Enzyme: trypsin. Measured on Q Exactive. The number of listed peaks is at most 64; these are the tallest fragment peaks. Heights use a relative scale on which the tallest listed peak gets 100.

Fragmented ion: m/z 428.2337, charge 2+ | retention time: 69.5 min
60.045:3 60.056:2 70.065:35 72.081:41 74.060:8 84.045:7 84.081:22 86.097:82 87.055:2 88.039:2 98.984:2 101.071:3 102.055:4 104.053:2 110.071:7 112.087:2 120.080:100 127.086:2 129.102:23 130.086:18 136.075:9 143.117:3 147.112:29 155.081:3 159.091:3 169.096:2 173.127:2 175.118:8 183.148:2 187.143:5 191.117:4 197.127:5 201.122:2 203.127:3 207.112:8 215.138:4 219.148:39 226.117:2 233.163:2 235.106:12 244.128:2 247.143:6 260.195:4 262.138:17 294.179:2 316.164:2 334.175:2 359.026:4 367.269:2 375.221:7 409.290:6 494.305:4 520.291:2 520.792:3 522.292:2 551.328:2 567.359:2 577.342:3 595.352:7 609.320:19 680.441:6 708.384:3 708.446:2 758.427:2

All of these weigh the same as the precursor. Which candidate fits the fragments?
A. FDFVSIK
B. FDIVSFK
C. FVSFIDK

Candidate C: FVSFIDK. How many b and y ions match? 3 for A, 3 for B and 8 for C.

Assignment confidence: confident, 99%
Ion assignments: 60.045 -> immonium S; 72.081 -> immonium V; 84.081 -> immonium K-NH3; 86.097 -> immonium L/I; 88.039 -> immonium D; 120.080 -> immonium F; 129.102 -> y_1-H2O; 130.086 -> y_1-NH3; 147.112 -> y_1; 207.112 -> int(SF-CO); 219.148 -> a_2; 235.106 -> int(SF); 244.128 -> y_2-H2O; 247.143 -> b_2; 262.138 -> y_2; 316.164 -> b_3-H2O; 334.175 -> b_3; 375.221 -> y_3; 522.292 -> y_4; 609.320 -> y_5; 708.384 -> y_6